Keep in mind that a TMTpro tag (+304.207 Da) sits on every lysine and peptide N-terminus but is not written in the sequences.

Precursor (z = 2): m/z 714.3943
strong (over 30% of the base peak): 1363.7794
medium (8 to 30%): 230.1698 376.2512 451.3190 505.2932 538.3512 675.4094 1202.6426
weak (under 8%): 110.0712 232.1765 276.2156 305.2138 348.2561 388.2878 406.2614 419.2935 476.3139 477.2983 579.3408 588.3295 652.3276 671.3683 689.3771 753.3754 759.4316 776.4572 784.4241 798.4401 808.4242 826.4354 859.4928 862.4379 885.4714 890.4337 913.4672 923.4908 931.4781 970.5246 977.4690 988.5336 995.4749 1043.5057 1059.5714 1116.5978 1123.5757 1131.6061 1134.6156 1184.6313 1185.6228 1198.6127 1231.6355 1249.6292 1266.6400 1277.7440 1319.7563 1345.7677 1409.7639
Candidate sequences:
1) AEM(+15.99)THSK (99%)
Modified residues: oxidation on M3 | Elemental formula: C48[13C]14H104N12[15N]4O19S | Monoisotopic mass: 1426.7735 Da | Bond coverage: 6 of 6 | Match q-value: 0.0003 | From protein: Epithelial cell adhesion molecule (Epcam, Q99JW5) | Residues: 71-77 | Taxon: Mus musculus | Measured neutral mass: 1426.774 Da | Order taken from the database: none
What each peak is: 110.0712 [Imm-H], 305.2138 [cleaved tag], 348.2561 [a1], 376.2512 [b1], 451.3190 [y1], 477.2983 [a2], 505.2932 [b2], 538.3512 [y2], 588.3295 [b3-CH4SO], 652.3276 [b3], 675.4094 [y3], 689.3771 [b4-CH4SO], 753.3754 [b4], 759.4316 [y4-NH3], 776.4572 [y4], 826.4354 [b5-CH4SO], 859.4928 [y5-CH4SO], 862.4379 [a5], 890.4337 [b5], 913.4672 [b6-CH4SO], 923.4908 [y5], 977.4690 [b6], 988.5336 [y6-CH4SO]

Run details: Taxon: Mus musculus. Recorded for this sample: strain: C57BL/6J; genotype: wild type; mixed in run: ages 6, 15, 24 and 30 months. The digestion used trypsin. What were the spectra measured on? Orbitrap Fusion Lumos.